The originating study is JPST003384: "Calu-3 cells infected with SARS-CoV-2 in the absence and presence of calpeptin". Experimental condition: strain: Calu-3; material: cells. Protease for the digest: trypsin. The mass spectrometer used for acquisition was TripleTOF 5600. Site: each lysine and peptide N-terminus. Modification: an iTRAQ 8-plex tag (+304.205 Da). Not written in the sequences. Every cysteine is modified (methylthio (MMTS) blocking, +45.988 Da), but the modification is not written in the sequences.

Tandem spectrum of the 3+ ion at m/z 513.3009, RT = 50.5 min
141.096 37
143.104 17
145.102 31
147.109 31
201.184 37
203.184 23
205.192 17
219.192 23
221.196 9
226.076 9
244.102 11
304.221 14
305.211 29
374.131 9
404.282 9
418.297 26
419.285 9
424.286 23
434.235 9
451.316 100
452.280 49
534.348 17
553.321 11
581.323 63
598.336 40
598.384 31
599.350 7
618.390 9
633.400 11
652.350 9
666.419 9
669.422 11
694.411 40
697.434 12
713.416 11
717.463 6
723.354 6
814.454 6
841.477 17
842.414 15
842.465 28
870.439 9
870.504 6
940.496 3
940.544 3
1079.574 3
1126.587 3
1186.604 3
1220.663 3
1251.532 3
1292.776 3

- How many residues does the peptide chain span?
  Length: 7 residues.

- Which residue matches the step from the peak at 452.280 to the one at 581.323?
  The separation is 129.043, consistent with glutamate (E) at residue mass 129.043.

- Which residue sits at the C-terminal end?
  Lysine, symbol K.

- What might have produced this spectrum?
  FELFVM[Oxidation]K
Estimated confidence: near certain, 99%

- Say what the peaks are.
  - 451.316: y1
- 452.280: b1
- 581.323: b2
- 694.411: b3
- 841.477: b4
- 940.544: b5
- 424.286: a1
- 666.419: a3
- 305.211: cleaved tag

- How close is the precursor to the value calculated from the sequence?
  Theoretical m/z 513.3018; mass error -1.7 ppm.

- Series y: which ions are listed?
  y1.